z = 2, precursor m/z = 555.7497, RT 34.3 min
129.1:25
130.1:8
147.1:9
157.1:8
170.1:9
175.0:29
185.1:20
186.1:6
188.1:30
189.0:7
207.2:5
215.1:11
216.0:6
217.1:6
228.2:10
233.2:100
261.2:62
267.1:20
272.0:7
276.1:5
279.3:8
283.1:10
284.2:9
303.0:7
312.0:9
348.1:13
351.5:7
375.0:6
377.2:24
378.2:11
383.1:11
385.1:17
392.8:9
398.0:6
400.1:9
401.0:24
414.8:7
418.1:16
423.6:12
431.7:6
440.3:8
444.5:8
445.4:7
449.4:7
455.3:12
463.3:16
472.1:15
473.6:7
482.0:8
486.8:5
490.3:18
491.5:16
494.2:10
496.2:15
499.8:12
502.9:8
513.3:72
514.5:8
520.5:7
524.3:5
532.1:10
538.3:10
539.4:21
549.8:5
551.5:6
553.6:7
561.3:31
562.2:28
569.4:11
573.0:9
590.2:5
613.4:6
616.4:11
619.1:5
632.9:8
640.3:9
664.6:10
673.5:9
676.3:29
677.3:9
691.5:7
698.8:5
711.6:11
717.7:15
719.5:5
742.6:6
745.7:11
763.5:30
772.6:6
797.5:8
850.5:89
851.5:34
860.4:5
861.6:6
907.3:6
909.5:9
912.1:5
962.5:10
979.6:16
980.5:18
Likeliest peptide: MESSDALMAR
Estimated confidence: 99%
PTMs: none | Molecular formula: C43H75N13O17S2 | Theoretical neutral mass: 1109.4845 Da | Error: +0.3 ppm | Share of listed intensity explained: 34% | Observed mass: 1109.485 Da
Ion assignments: {"y2-H2O": 228.2, "a2": 233.2, "b2": 261.2, "b3": 348.1, "y3": 377.2, "y4": 490.3, "y5": 561.3, "y6": 676.3, "y6 isotope": 677.3, "y7": 763.5, "y8": 850.5, "y8 isotope": 851.5, "y9-NH3": 962.5, "y9": 979.6}

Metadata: The material is from Methylorubrum extorquens PA1. The sample: strain: PA1; material: bacterial cells. Digestion of the proteins employed trypsin. Fragmentation: HCD; instrument: Orbitrap Fusion. The fragment scans are low resolution (about ±0.5 m/z).